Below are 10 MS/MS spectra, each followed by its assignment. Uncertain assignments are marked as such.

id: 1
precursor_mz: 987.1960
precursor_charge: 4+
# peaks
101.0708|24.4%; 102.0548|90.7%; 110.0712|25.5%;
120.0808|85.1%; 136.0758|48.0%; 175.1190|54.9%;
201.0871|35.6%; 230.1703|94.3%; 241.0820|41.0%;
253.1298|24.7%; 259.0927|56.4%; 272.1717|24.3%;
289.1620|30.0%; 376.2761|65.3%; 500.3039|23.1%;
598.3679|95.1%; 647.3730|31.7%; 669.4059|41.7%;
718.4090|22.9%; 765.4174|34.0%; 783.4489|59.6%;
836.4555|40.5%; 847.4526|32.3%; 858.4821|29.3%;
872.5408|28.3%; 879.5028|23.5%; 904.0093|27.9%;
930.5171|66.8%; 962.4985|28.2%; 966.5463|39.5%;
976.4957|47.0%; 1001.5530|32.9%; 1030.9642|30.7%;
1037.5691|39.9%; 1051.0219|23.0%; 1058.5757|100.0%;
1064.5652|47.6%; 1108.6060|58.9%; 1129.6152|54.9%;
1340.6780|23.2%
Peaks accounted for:
m/z 102.0548: imm(E)
m/z 120.0808: imm(F)
m/z 175.1190: y1+
m/z 201.0871: internal AE
m/z 230.1703: cleaved tag
m/z 241.0820: internal EE-H2O
m/z 259.0927: internal EE
m/z 289.1620: y2+
m/z 500.3039: b3+
m/z 598.3679: y5+
m/z 647.3730: b4+
m/z 669.4059: y6+
m/z 718.4090: b5+
m/z 783.4489: y7+
m/z 847.4526: b6+
m/z 930.5171: y8+
m/z 976.4957: b7+
m/z 1001.5530: y9+
m/z 1030.9642: b17-H3PO4++
m/z 1058.5757: y10+
m/z 1129.6152: y11+
Matches:
  (tmt)-GVNFAEEPMRSDS(ph)ENGEEEEAAEAGAFNAPVINR [low, 45%]
  (tmt)-GVNFAEEPMRS(ph)DSENGEEEEAAEAGAFNAPVINR [low, 45%]
The fragments leave the site open.
Taxon: Rattus norvegicus

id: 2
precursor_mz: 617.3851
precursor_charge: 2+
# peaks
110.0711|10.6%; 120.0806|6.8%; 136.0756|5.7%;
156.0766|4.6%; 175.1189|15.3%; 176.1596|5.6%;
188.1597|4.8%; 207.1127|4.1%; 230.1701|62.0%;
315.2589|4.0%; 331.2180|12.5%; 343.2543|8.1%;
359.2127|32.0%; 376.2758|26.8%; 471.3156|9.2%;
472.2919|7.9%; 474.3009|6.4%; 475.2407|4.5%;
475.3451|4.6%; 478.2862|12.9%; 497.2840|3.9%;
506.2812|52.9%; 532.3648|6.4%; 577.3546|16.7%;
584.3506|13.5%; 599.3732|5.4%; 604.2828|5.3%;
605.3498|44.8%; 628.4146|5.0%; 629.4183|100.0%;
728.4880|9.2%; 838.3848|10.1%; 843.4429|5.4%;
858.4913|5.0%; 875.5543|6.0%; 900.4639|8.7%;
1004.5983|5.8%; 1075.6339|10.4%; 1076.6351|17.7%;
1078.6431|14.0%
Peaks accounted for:
m/z 120.0806: imm(F)
m/z 230.1701: cleaved tag
m/z 331.2180: a1+
m/z 359.2127: b1+
m/z 376.2758: y1+
m/z 475.3451: y2+
m/z 478.2862: a2+
m/z 506.2812: b2+
m/z 532.3648: y3+
m/z 577.3546: a3+
m/z 605.3498: b3+
m/z 629.4183: y4+
m/z 728.4880: y5+
m/z 858.4913: b6+
m/z 875.5543: y6+
Matches:
  (tmt)-EFVPGVK(tmt) [very high, 99%]
Molecular formula: C53[13C]8H98N10[15N]2O14

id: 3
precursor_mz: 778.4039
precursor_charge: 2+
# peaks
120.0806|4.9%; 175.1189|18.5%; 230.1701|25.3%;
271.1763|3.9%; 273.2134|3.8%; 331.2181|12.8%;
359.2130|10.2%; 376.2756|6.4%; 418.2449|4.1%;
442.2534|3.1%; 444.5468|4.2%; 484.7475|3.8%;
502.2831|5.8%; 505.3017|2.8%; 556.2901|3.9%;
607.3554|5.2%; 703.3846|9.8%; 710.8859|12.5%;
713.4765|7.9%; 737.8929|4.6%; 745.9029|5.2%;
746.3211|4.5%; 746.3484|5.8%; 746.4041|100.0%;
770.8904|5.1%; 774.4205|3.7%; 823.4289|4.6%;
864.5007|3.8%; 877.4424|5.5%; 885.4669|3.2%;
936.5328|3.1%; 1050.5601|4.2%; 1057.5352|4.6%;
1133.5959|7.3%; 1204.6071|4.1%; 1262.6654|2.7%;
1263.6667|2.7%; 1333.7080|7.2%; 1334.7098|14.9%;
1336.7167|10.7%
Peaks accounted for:
m/z 120.0806: imm(F)
m/z 175.1189: y1+
m/z 230.1701: cleaved tag
m/z 271.1763: y2-NH3+
m/z 331.2181: a1+
m/z 359.2130: b1+
m/z 418.2449: y3-NH3+
m/z 442.2534: b2-CH4SO+
m/z 556.2901: b3-CH4SO+
m/z 607.3554: y5+
m/z 746.4041: parent-CH4SO++
m/z 823.4289: y7+
m/z 1050.5601: y9+
m/z 1057.5352: b8-CH4SO+
m/z 1133.5959: y10-CH4SO+
m/z 1204.6071: b9-CH4SO+
Matches:
  (tmt)-EM(ox)NLSETAFIR [very high, 99%]
Molecular formula: C64[13C]4H111N16[15N]O22S

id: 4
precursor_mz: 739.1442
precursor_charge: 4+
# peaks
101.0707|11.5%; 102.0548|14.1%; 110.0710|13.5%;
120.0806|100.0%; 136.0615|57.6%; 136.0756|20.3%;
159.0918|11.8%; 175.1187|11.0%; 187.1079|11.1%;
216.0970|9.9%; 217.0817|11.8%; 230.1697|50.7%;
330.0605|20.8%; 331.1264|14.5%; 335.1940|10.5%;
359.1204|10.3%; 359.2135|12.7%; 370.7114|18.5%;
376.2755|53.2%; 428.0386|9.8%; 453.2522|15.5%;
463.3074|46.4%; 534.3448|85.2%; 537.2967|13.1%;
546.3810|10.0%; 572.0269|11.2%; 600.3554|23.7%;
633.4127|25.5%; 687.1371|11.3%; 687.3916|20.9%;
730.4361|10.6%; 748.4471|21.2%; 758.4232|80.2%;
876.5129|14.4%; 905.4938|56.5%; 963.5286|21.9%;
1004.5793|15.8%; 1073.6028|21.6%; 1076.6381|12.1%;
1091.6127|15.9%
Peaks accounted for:
m/z 101.0707: imm(Q)
m/z 102.0548: imm(E)
m/z 120.0806: imm(F)
m/z 187.1079: internal VS
m/z 216.0970: internal QS
m/z 217.0817: internal SE
m/z 230.1697: cleaved tag
m/z 331.1264: internal SEN
m/z 359.1204: internal END
m/z 359.2135: b1+
m/z 376.2755: y1+
m/z 463.3074: y2+
m/z 534.3448: y3+
m/z 600.3554: b3+
m/z 633.4127: y4+
m/z 687.3916: b4+
m/z 730.4361: y5-H2O+
m/z 748.4471: y5+
m/z 758.4232: b5+
m/z 905.4938: b6+
m/z 963.5286: y7+
Matches:
  (tmt)-EIQSAFVSVLSENDELSQDVASK(tmt) [very high, 99%]
Molecular formula: C122[13C]8H211N29[15N]2O46

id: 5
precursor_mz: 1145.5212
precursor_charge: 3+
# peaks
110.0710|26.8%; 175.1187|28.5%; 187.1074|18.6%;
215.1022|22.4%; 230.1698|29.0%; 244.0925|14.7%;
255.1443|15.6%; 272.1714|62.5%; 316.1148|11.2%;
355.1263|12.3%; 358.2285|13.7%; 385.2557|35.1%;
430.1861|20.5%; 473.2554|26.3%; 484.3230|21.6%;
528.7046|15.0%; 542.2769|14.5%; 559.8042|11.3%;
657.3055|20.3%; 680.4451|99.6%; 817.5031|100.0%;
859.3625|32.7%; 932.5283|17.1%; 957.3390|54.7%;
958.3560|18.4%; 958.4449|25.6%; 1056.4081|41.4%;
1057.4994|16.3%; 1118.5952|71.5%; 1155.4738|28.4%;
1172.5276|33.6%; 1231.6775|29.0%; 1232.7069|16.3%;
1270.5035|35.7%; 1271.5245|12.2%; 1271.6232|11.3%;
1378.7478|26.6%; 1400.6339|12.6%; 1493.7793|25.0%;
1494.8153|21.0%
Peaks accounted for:
m/z 110.0710: imm(H)
m/z 175.1187: y1+
m/z 187.1074: internal DV-CO
m/z 215.1022: internal DV
m/z 230.1698: cleaved tag
m/z 244.0925: internal QD
m/z 255.1443: y2-NH3+
m/z 272.1714: y2+
m/z 316.1148: internal EDA
m/z 358.2285: b1+
m/z 385.2557: y3+
m/z 473.2554: b2+
m/z 484.3230: y4+
m/z 542.2769: b3-H3PO4+
m/z 559.8042: y10++
m/z 657.3055: b4-H3PO4+
m/z 680.4451: y6+
m/z 817.5031: y7+
m/z 859.3625: b6-H3PO4+
m/z 932.5283: y8+
m/z 957.3390: b6+
m/z 1056.4081: b7+
m/z 1057.4994: b8-H3PO4+
m/z 1118.5952: y10+
m/z 1155.4738: b8+
m/z 1172.5276: b9-H3PO4+
m/z 1231.6775: y11+
m/z 1270.5035: b9+
m/z 1378.7478: y12+
m/z 1400.6339: b11-H3PO4+
m/z 1493.7793: y13+
Matches:
  (tmt)-QDS(ph)DSDVVDVEDAEQDFIGEDHPVVIPR [high, 95%]
Molecular formula: C140[13C]4H222N36[15N]O58P

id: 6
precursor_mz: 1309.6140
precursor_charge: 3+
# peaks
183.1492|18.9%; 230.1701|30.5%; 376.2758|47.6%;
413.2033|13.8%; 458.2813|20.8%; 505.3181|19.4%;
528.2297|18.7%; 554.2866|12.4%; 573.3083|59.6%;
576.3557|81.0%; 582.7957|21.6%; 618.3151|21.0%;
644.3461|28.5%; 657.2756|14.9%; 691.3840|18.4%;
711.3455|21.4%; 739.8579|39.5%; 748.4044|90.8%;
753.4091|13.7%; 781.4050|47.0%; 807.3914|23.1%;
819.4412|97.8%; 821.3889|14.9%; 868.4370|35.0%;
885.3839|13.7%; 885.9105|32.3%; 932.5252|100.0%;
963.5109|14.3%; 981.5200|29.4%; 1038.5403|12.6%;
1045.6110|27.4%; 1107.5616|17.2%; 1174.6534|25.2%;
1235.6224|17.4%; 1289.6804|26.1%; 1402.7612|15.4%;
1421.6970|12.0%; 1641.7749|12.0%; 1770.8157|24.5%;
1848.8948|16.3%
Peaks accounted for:
m/z 230.1701: cleaved tag
m/z 376.2758: y1+
m/z 413.2033: internal PISD
m/z 458.2813: b2+
m/z 505.3181: y2+
m/z 528.2297: internal PISDD
m/z 554.2866: b9-H3PO4++
m/z 573.3083: b3+
m/z 576.3557: y3+
m/z 582.7957: b10-H3PO4++
m/z 618.3151: b11-H3PO4++
m/z 644.3461: b4+
m/z 657.2756: internal PISDDE
m/z 691.3840: y4+
m/z 711.3455: b13-H3PO4++
m/z 739.8579: b14-H3PO4++
m/z 748.4044: y5+
m/z 753.4091: a5+
m/z 781.4050: b5+
m/z 819.4412: y6+
m/z 821.3889: b15-H3PO4++
m/z 868.4370: b6+
m/z 885.9105: b16-H3PO4++
m/z 932.5252: y7+
m/z 963.5109: b7-H2O+
m/z 981.5200: b7+
m/z 1038.5403: b8+
m/z 1045.6110: y8+
m/z 1107.5616: b9-H3PO4+
m/z 1174.6534: y9+
m/z 1235.6224: b11-H3PO4+
m/z 1289.6804: y10+
m/z 1402.7612: y11+
m/z 1421.6970: b13-H3PO4+
m/z 1641.7749: b15-H3PO4+
m/z 1770.8157: b16-H3PO4+
m/z 1848.8948: y15+
Matches:
  (tmt)-LDDAHSLGS(ph)GAGEGYEPISDDELDEILAGDAEK(tmt) [very high, 99%]
Molecular formula: C158[13C]8H259N38[15N]2O67P

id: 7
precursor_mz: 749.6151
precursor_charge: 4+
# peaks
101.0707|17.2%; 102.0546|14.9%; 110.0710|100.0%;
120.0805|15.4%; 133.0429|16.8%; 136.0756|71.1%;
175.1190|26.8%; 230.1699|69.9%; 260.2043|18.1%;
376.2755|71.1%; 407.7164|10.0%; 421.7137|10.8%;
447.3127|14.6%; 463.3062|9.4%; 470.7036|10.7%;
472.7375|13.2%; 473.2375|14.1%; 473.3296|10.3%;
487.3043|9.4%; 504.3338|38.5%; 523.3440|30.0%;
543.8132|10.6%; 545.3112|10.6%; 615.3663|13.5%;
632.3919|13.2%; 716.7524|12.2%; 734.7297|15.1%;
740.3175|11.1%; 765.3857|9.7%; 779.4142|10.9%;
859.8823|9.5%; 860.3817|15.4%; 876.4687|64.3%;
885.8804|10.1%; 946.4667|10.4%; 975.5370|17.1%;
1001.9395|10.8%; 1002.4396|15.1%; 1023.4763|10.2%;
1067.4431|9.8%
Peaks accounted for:
m/z 101.0707: imm(Q)
m/z 102.0546: imm(E)
m/z 110.0710: imm(H)
m/z 133.0429: imm(C(cam))
m/z 175.1190: y1+
m/z 230.1699: cleaved tag
m/z 421.7137: b5-H3PO4++
m/z 470.7036: b5++
m/z 740.3175: b11-H2O++
m/z 779.4142: y7+
m/z 876.4687: y8+
m/z 885.8804: b13++
m/z 975.5370: y9+
m/z 1001.9395: b15-H2O++
m/z 1002.4396: b15-NH3++
Matches:
  (tmt)-RES(ph)EEPASSQSLC(cam)HLVPPALGHER [high, 90%]
Molecular formula: C120[13C]4H201N37[15N]O44PS
Taxon: Rattus norvegicus

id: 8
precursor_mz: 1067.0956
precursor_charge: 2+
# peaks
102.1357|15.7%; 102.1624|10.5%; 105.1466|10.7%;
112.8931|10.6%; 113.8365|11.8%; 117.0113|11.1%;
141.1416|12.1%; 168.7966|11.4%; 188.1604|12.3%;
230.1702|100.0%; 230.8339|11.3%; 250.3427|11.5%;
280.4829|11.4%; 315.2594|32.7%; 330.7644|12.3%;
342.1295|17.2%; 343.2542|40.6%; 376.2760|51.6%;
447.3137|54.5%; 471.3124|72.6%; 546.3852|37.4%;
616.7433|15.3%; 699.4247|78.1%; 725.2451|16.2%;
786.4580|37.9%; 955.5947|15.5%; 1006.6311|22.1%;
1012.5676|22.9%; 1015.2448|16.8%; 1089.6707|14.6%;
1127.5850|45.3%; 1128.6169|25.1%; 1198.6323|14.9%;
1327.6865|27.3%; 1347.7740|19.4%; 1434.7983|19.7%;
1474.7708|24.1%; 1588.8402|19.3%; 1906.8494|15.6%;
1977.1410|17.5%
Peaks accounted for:
m/z 230.1702: cleaved tag
m/z 315.2594: a1+
m/z 342.1295: internal PED
m/z 343.2542: b1+
m/z 376.2760: y1+
m/z 447.3137: y2+
m/z 471.3124: b2+
m/z 546.3852: y3+
m/z 699.4247: b4+
m/z 786.4580: b5+
m/z 1006.6311: y7+
m/z 1012.5676: b7+
m/z 1127.5850: b8+
m/z 1198.6323: b9+
Matches:
  (tmt)-LQLDSPEDAEFIVAK(tmt) [very high, 99%]
Molecular formula: C91[13C]8H159N19[15N]2O30
Taxon: Rattus norvegicus

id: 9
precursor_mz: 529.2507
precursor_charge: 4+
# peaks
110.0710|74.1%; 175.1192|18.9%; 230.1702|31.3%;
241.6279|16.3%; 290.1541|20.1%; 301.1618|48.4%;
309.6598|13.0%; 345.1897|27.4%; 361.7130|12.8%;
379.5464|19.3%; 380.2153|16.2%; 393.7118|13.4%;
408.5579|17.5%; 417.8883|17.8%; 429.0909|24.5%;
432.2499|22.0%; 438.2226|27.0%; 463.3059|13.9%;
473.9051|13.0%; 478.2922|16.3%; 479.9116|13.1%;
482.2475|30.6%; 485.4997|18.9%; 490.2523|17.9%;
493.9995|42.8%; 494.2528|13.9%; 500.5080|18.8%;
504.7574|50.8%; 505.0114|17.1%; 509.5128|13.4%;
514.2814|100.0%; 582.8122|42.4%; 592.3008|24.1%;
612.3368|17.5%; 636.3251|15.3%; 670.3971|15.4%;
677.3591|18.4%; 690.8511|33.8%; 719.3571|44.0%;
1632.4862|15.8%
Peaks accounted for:
m/z 110.0710: imm(H)
m/z 175.1192: y1+
m/z 230.1702: cleaved tag
m/z 241.6279: y4-H3PO4++
m/z 290.1541: y5-H3PO4++
m/z 345.1897: y3-H3PO4+
m/z 417.8883: b9+++
m/z 432.2499: b2+
m/z 479.9116: b11+++
m/z 482.2475: y4-H3PO4+
m/z 504.7574: parent-H3PO4++++
m/z 505.0114: parent-H3PO4++++ isotope
m/z 514.2814: b7++
m/z 582.8122: b8++
m/z 636.3251: y6-H3PO4+
m/z 670.3971: b4-NH3+
m/z 690.8511: b10++
m/z 719.3571: b11++
Matches:
  (tmt)-MAVRPQDHSEGPHTS(ph)R [moderate, 75%]
  (tmt)-MAVRPQDHSEGPHT(ph)SR [very low, 25%]
The fragments leave the site open.
Taxon: Rattus norvegicus

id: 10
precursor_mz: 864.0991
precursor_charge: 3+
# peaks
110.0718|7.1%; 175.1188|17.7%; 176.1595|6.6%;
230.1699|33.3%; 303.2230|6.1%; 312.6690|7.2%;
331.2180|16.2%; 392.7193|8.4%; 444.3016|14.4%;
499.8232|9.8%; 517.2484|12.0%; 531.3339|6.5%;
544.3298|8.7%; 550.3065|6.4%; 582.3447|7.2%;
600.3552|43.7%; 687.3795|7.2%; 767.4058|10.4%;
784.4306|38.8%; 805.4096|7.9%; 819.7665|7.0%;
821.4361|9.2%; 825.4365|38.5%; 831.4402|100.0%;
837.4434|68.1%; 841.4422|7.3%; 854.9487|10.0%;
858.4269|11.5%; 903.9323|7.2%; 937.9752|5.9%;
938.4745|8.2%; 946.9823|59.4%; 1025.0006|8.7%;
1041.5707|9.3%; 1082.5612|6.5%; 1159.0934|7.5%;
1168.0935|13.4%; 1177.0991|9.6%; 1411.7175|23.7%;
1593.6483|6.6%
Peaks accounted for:
m/z 175.1188: y1+
m/z 230.1699: cleaved tag
m/z 303.2230: a1+
m/z 331.2180: b1+
m/z 392.7193: y8++
m/z 444.3016: b2+
m/z 531.3339: b3+
m/z 600.3552: b4-H3PO4+
m/z 687.3795: y7+
m/z 767.4058: y8-NH3+
m/z 784.4306: y8+
m/z 805.4096: b14-H3PO4++
m/z 831.4402: parent-H3PO4+++
m/z 841.4422: y17++
m/z 854.9487: b15-H3PO4++
m/z 858.4269: parent-NH3+++
m/z 903.9323: b15++
m/z 937.9752: y19-H2O++
m/z 938.4745: y19-NH3++
m/z 946.9823: y19++
m/z 1025.0006: y21-H3PO4++
m/z 1041.5707: y11+
m/z 1411.7175: y15+
Matches:
  (tmt)-TLSS(ph)PNNRPSGEASVPPTSAVGR [very high, 99%]
Molecular formula: C102[13C]4H178N32[15N]O40P

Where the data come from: This sample is of Rattus norvegicus origin. The digesting enzyme was trypsin. MS used: LTQ Orbitrap Elite.